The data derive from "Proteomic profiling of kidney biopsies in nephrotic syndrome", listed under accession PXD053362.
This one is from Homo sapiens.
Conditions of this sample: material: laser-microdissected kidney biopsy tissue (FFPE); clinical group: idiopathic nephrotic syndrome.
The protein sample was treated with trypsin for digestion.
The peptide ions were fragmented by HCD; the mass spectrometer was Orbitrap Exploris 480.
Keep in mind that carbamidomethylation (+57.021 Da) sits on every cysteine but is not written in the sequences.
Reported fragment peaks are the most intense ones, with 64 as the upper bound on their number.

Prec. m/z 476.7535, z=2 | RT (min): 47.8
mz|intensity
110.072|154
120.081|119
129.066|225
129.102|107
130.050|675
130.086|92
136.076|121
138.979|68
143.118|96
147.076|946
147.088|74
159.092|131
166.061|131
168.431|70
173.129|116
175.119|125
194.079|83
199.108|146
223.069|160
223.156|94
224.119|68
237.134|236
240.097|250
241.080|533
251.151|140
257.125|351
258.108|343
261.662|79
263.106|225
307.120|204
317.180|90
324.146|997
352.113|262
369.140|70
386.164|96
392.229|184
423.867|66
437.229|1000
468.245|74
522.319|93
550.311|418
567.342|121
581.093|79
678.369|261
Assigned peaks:
147.076  y1
324.146  b2
437.229  b3
550.311  b4
678.369  b5
129.066  y1-H2O
130.050  y1-NH3
257.125  y2-H2O
258.108  y2-NH3
386.164  y3-NH3
522.319  a4
223.156  internal-HL-CO
251.151  internal-HL
110.072  imm(H)
159.092  imm(W)
Proposed sequence: WHLLQQQ (prob. 98%)
PTMs: none
Elemental formula: C44H65N13O11
Theoretical neutral mass: 951.4926 Da
Precursor mass error: -0.2 ppm
From protein: Keratin, type II cytoskeletal 78 (KRT78, Q8N1N4)
Position in protein: 143-149
Protein's organism: Homo sapiens
Observed mass: 951.492 Da
Termini: one end was not made by the enzyme